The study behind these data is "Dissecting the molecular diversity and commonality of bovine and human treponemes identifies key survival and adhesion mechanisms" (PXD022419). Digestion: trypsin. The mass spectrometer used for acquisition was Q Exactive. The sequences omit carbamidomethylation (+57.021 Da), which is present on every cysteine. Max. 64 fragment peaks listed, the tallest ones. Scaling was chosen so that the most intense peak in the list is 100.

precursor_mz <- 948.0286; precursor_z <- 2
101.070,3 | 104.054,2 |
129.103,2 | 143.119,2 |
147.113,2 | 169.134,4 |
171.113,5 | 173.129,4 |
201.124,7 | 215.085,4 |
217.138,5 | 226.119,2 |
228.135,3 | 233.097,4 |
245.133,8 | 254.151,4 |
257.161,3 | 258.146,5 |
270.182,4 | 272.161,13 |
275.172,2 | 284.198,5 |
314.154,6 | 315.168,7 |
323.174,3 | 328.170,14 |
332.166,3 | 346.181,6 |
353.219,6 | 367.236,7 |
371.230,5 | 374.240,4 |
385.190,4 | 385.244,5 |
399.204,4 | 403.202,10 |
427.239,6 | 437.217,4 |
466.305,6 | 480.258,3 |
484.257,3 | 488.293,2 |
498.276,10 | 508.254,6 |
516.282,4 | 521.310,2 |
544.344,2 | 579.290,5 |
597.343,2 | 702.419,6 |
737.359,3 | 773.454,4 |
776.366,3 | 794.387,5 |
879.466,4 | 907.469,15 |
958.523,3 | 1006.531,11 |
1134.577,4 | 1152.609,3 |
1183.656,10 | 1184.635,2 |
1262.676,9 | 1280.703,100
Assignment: LMTVAVPPQNAAGTGIVQK
Estimated confidence: 0.99
Chemical formula: C83H143N23O25S | Monoisotopic mass: 1894.0346 Da | Share of listed intensity explained: 76% | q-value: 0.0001 | Source protein: Flagellar filament outer layer protein FlaA (HMPREF9195_00015, A0AA87NS52) | Residues: 172-190 | Neutral mass: 1894.043 Da
Fragment assignments: y13 (1280.703), b3-18 (328.170), internal-TVA (272.161), b5-18 (498.276), y12 (1183.656), internal-MTVA (403.202), y13-18 (1262.676), b2 (245.133), internal-VAVP (367.236), internal-TV (201.124), internal-PPQNA (508.254), b3 (346.181), internal-MTV-18 (314.154), y7 (702.419), b4-18 (427.239), a2 (217.138), internal-TVAV (371.230), internal-VA (171.113), internal-PPQNAA (579.290), y2-17 (258.146), internal-MT-18 (215.085), internal-VAV (270.182), internal-PPQN (437.217), y8 (773.454), internal-TV-28 (173.129), y3 (374.240), b5 (516.282), internal-MT (233.097), internal-TVA-18 (254.151), Imm-Q (101.070), y2-18 (257.161), y10 (958.523), internal-MTV (332.166), internal-VQ (228.135), internal-PPQ (323.174), y1-18 (129.103), y2 (275.172), b6-18 (597.343), internal-VA-28 (143.119), y1 (147.113), y5 (544.344), Imm-M (104.054), internal-PQ (226.119), a5 (488.293)